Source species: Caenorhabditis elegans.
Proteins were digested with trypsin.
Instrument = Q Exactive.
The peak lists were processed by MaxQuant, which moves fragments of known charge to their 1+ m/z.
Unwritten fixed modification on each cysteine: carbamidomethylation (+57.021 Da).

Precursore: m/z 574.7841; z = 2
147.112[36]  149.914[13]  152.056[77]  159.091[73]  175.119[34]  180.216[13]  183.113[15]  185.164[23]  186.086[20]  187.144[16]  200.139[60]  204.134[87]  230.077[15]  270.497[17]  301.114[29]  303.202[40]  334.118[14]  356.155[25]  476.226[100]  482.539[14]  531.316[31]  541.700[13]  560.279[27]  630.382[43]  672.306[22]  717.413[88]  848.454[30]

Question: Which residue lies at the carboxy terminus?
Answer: Residue: lysine (K).

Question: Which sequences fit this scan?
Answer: AGGDMSVDLVGK (very high)

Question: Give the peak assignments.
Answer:
717.413: y7
204.134: y2
630.382: y6
303.202: y3
147.112: y1
531.316: y5
848.454: y8
301.114: b4
186.086: b3
230.077: int GGD

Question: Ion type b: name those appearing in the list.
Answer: b3 and b4.

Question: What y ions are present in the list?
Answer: y1, y2, y3, y5, y6, y7 and y8.